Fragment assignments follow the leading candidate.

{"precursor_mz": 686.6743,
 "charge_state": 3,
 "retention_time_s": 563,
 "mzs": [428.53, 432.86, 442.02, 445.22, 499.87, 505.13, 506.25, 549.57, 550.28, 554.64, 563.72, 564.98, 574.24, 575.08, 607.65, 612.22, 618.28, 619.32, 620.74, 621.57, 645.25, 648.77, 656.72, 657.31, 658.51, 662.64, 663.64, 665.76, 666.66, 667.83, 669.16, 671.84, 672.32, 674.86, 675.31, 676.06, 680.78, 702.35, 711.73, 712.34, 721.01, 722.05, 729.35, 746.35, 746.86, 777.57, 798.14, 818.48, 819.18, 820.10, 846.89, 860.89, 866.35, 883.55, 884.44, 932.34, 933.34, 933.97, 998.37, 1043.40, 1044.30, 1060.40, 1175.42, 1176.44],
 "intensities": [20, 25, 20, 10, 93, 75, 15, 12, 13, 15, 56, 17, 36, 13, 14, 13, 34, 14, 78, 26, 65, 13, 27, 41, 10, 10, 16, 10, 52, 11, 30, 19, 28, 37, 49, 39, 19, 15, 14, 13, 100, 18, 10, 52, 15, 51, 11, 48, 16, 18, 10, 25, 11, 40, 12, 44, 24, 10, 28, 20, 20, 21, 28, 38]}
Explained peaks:
  505.13 y5
  618.28 y6
  818.48 y8
  932.34 y9
  1060.40 y10
  1175.42 y11
  657.31 y12++
  445.22 b2
  574.24 b3
  645.25 b4
  746.35 b5
  883.55 b6
  998.37 b7
  499.87 b7++
  563.72 b8++
  620.74 b9++
  721.01 b11++
  777.57 b12++
  672.32 y7-NH3
  729.35 b5-NH3
  866.35 b6-NH3
  680.78 precursor-H2O+++
  506.25 y5 iso1
  575.08 b3 iso1
  619.32 y6 iso1
  884.44 b6 iso1
  933.34 y9 iso1
Best candidate: (+229.16)-NTEATHDQNEALTTGAR, 99%
Modifications: a TMT 6/10/11-plex tag on the N-terminus
Formula: C80[13C]4H137N26[15N]O33
Calculated mass: 2056.9977 Da
Precursor mass error: +1.7 ppm
Bonds covered: 10 of 16
Source protein: Cytoskeleton protein RodZ (rodZ, Q7ABM8)
Residues: 2-18
Taxon: Escherichia coli

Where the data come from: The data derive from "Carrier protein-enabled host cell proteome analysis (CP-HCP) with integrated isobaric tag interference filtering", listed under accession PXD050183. Sample species: Escherichia coli. Conditions of this sample: strain: DH5-alpha; material: cell lysate digest; medium: LB broth. Peptides were generated by digestion with trypsin. The instrument was Orbitrap Fusion, and the fragmentation method was CID. Expect fragment mass errors of up to 0.5 m/z.